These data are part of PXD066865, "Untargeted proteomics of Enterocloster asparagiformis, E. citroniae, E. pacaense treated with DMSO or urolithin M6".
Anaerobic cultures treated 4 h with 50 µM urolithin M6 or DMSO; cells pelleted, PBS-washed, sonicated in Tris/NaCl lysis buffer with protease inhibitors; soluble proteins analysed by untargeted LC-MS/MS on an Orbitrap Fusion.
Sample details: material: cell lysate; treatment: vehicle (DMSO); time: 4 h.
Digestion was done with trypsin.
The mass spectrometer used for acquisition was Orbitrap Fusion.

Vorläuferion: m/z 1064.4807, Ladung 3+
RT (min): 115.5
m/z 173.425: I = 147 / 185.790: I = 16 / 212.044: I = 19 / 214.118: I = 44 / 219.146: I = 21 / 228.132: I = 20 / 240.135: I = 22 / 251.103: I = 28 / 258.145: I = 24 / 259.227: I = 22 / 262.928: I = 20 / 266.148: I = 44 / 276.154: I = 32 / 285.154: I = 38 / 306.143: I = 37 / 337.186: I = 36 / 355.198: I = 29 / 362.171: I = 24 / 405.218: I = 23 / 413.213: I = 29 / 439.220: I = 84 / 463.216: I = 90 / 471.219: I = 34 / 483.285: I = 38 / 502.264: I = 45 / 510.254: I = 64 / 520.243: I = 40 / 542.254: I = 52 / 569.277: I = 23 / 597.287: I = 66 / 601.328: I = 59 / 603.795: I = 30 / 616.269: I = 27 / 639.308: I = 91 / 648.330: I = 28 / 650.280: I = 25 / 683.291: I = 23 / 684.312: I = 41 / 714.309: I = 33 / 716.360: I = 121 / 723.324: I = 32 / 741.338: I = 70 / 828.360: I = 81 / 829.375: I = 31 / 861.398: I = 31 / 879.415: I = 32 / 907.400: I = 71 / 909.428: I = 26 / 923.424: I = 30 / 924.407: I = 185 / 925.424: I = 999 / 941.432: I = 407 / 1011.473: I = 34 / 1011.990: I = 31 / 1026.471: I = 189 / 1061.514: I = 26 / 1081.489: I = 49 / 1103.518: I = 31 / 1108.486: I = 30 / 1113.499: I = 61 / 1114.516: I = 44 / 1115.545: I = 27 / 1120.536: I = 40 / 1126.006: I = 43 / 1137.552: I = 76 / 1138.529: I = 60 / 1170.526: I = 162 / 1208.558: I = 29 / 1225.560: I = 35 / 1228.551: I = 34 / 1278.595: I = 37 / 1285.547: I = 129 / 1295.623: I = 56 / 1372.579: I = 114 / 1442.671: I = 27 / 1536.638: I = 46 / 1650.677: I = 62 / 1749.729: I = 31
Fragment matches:
- 276.154: y2 +EK
- 439.220: y3 +Y
- 510.254: y4 +A
- 597.287: y5 +S
- 684.312: y6 +S
- 741.338: y7 +G
- 925.424: y9 +PS
- 463.216: y9²⁺
- 1026.471: y10 +T
- 1113.499: y11 +S
- 1170.526: y12 +G
- 1285.547: y13 +D
- 1372.579: y14 +S
- 1650.677: y16 +DY
- 1749.729: y17 +V
- 1126.006: y22²⁺
- 214.118: b2 +VN
- 285.154: b3 +A
- 413.213: b4 +Q
- 542.254: b5 +E
- 714.309: b7 +GN[Deamidated]
- 941.432: b9 +NL
- 1137.552: b11 +PV
- 1295.623: b13 +SA
- 1442.671: b14 +F
- 258.145: y2-H2O
- 723.324: y7-H2O
- 362.171: y7-H2O²⁺
- 907.400: y9-H2O
- 923.424: b9-H2O
- 924.407: b9-NH3
- 1120.536: b11-NH3
- 1278.595: b13-NH3
- 228.132: int NL
- 251.103: int YS
- 306.143: int SAF
- 355.198: int PVSA
- 502.264: int PVSAF
- 601.328: int PVSAFV
Best hit: VNAQEGN[Deamidated]NLPVSAFVDYSDGSTPSGSSAYEK
ID confidence: 95%
Modified residues: deamidation on N7 | Precursor error: -0.4 ppm | Intensity explained: 71% | Bond coverage: 22 of 30 | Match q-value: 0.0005 | Source protein: Pyruvate:ferredoxin oxidoreductase (nifJ, A0A3E2VL12) | Residues: 649-679 | Taxon: Enterocloster citroniae | Neutral mass: 3190.420 Da | Order not shown by the fragments: V1-N2, G6-N7, N8-L9, P10-V11, S12-A13, D16-Y17, P23-S24, E30-K31